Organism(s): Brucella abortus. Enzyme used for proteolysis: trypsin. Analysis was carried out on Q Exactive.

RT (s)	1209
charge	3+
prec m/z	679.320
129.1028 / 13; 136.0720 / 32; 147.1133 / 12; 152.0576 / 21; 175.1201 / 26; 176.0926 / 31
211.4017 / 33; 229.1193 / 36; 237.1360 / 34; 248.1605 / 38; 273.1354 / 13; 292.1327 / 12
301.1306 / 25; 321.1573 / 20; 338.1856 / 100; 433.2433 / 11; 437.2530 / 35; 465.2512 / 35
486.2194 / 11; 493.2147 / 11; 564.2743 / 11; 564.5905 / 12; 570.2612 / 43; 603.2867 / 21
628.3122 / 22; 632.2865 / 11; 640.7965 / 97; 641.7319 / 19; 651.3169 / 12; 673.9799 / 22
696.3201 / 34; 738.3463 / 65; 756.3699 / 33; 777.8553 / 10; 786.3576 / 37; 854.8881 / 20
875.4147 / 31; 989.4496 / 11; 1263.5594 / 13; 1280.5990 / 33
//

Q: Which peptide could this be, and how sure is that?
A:
  LDVHYQPGHNHSSMGQTK (prob. 0.99)

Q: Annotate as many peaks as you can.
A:
147.1133 y1
248.1605 y2
433.2433 y4
651.3169 y6
738.3463 y7
875.4147 y8
989.4496 y9
1280.5990 y12
640.7965 y12++
786.3576 y14++
854.8881 y15++
570.2612 y15+++
603.2867 y16+++
229.1193 b2
465.2512 b4
628.3122 b5
756.3699 b6
129.1028 y1-H2O
486.2194 y9-H2O++
1263.5594 y12-NH3
632.2865 y12-NH3++
696.3201 y13-NH3++
437.2530 a4
237.1360 int. VH
273.1354 int. HY-CO
292.1327 int. YQ
301.1306 int. HY